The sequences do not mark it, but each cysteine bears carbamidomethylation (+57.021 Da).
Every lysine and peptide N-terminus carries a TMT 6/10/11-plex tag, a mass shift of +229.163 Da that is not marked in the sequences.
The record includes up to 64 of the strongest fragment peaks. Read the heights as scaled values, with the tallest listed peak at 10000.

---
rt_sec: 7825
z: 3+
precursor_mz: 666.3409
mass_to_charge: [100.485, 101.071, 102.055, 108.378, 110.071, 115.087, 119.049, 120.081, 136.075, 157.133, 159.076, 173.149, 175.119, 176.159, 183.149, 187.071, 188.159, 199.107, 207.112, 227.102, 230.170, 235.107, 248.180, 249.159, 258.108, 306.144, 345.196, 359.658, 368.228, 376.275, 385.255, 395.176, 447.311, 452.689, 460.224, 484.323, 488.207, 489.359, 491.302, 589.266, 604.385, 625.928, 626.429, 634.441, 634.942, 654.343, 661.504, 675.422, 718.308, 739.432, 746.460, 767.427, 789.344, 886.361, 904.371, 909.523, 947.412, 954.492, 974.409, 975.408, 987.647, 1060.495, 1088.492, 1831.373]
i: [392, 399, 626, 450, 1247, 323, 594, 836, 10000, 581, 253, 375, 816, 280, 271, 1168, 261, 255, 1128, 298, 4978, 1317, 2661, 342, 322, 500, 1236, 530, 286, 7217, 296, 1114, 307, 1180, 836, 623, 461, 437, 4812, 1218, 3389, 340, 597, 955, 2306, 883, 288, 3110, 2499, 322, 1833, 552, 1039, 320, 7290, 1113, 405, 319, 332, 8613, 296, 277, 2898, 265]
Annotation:
y1: 376.275
y2: 491.302
y3: 604.385
y4: 675.422
y5: 746.460
y6: 909.523
b1: 345.196
b2: 460.224
b3: 589.266
b4: 718.308
b5: 789.344
b6: 904.371
b7: 975.408
b8: 1088.492
b6-H2O: 886.361
a7: 947.412
a8: 1060.495
int(AD-CO): 159.076
int(AD): 187.071
int(YA-CO): 207.112
int(YA): 235.107
int(ADA): 258.108
int(YAA): 306.144
imm(E): 102.055
imm(Y): 136.075
whole tag: 230.170
Sequences that fit:
#1 DDEEADAIYAALDK - firm, 99%
Cleavages seen: 13 of 13
Source protein: Pre-mRNA-processing factor 6 (Prpf6, Q91YR7)
Residues: 97-110
Neutral mass: 1996.001 Da
Stretches of unproven order: none

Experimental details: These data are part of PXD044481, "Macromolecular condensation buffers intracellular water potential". This one is from Mus musculus. Conditions of this sample: material: primary lung fibroblasts; tmt channels: control, hypoosmotic, hyperosmotic, low temperature, high temperature (duplicates) mixed in one run. Enzyme used for proteolysis: trypsin. Data were collected with HCD fragmentation on Q Exactive.